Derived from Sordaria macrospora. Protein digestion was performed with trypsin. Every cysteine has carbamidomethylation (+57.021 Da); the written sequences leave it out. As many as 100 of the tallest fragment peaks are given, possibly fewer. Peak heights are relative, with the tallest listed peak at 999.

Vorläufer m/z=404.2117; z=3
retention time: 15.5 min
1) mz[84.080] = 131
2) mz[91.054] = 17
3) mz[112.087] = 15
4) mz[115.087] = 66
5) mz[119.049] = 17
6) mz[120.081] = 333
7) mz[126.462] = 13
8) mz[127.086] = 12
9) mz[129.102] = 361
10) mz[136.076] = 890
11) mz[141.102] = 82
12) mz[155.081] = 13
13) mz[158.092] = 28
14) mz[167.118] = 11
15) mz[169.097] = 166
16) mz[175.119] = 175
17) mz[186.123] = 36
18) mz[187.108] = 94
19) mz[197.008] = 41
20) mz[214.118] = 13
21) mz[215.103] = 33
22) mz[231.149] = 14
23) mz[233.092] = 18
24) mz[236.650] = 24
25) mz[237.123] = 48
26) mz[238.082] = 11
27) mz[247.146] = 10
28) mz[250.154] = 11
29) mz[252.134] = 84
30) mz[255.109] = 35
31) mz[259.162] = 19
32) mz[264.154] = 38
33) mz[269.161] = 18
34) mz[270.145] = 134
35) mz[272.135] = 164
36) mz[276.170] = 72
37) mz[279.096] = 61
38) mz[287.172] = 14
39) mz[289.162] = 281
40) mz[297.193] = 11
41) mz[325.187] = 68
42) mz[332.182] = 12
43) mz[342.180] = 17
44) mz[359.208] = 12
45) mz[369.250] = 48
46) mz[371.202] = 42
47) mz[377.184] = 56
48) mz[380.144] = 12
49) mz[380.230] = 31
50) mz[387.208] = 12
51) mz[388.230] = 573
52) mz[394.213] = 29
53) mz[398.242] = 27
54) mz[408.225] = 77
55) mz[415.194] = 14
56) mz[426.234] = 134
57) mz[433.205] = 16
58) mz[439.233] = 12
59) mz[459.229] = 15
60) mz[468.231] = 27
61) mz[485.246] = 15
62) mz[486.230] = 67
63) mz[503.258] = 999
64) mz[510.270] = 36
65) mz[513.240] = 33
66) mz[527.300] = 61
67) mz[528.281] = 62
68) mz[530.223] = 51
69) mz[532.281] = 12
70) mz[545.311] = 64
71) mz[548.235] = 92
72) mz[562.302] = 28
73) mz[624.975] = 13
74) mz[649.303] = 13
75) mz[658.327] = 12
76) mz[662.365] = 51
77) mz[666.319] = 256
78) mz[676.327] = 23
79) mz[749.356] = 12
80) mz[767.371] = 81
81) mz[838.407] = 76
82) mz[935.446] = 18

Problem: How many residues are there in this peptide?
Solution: Residue count: 10.

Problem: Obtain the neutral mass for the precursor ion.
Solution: It comes to 1209.613 Da, via (m/z − 1.00728) × 3.

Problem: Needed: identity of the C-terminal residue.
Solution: Arginine, symbol R.

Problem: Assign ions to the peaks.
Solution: y4 = 503.26, imm(Y) = 136.08, y3 = 388.23, imm(F) = 120.08, y2 = 289.16, y5 = 666.32, y1 = 175.12, internal PA = 169.10, y2-NH3 = 272.14, internal PAT = 270.15, imm(K-NH3) = 84.08, internal DV-CO = 187.11, internal PATYD = 548.24, y4²⁺ = 252.13, internal PA-CO = 141.10, y6 = 767.37, y7 = 838.41, b2 = 276.17, y4-NH3 = 486.23, b5 = 545.31, b5-NH3 = 528.28, internal YD = 279.10, b5-H2O = 527.30, y3-NH3 = 371.20, b5-H2O²⁺ = 264.15, internal DV = 215.10, y1-NH3 = 158.09, internal KPAT = 398.24, y8²⁺ = 468.23, y8 = 935.45, internal PATY = 433.21, imm(R-NH3) = 112.09, y8-H2O²⁺ = 459.23, y4-H2O = 485.25, y5-NH3 = 649.30, b4-NH3²⁺ = 214.12, y6-H2O = 749.36, internal TYD = 380.14, y9²⁺ = 532.28, internal KPA = 297.19

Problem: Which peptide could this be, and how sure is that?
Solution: FKPATYDVNR (high, 99%)

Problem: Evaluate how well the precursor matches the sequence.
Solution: By calculation the m/z is 404.2120, which means an error of -0.8 ppm.

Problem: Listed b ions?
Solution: b2 and b5.

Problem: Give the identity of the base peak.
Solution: The peak at m/z 503.258 is y4: the last 4 residues (DVNR), charge 1+.

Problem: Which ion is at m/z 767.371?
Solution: That peak, m/z 767.371, is y6: the last 6 residues (TYDVNR), charge 1+.